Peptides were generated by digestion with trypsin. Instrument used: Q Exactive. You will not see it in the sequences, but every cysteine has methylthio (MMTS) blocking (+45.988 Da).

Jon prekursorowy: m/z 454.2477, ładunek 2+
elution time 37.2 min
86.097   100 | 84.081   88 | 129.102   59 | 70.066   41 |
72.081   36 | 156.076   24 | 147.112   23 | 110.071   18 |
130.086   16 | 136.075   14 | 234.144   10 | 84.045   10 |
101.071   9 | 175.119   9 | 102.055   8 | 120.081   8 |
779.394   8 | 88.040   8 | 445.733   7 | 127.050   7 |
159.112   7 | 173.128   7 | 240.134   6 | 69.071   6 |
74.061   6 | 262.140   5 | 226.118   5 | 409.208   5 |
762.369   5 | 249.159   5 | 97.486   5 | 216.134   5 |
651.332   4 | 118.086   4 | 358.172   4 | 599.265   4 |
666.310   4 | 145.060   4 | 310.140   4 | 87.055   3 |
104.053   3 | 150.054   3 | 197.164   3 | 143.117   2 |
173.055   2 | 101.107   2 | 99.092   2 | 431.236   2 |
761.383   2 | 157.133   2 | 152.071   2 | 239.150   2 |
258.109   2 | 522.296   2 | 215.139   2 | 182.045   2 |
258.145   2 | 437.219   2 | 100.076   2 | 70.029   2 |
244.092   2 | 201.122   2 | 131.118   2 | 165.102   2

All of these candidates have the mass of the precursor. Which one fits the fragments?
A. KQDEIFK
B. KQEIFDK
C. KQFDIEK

Candidate B.

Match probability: 99%
Explained peaks: 84.045 = imm. E-H2O; 84.081 = imm. K-NH3; 86.097 = imm. L/I; 88.040 = imm. D; 101.071 = imm. Q; 101.107 = a1; 102.055 = imm. E; 120.081 = imm. F; 129.102 = y1-H2O; 130.086 = y1-NH3; 147.112 = y1; 239.150 = b2-H2O; 240.134 = b2-NH3; 262.140 = y2; 409.208 = y3; 445.733 = precursor-NH3^2+; 522.296 = y4; 651.332 = y5; 761.383 = b6; 762.369 = y6-NH3; 779.394 = y6